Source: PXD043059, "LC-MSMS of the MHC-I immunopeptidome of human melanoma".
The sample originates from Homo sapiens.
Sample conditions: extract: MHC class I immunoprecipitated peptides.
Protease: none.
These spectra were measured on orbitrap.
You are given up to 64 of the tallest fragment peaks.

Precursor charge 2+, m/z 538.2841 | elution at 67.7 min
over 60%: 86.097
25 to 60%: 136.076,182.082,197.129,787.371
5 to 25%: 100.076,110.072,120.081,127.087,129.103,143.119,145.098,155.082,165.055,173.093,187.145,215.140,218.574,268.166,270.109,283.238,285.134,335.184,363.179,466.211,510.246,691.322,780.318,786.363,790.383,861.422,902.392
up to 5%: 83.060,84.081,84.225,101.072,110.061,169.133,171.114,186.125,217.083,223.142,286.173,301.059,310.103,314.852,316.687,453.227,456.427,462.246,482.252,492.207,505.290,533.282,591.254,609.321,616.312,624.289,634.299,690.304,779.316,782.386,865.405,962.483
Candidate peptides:
1. ITAVGPAHFY (99%)
Modifications: none; Molecular formula: C52H74N12O13; Matched intensity: 63%; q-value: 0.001; Observed mass: 1074.554 Da
Peak annotations: immonium L/I (86.097), y1 (182.082), immonium Y (136.076), b2-H2O (197.129), y6 (691.322), a2 (187.145), int(TA-CO) (145.098), b3-H2O (268.166), int(TA) (173.093), int(GP) (155.082), b2 (215.140), y3 (466.211), y8 (861.422), int(GPAH) (363.179), int(AV-CO) (143.119), immonium H (110.072), y7 (790.383), immonium F (120.081), int(GP-CO) (127.087), int(HF) (285.134), y9 (962.483), y5 (634.299), int(PAHF) (453.227), b3 (286.173), int(AV) (171.114)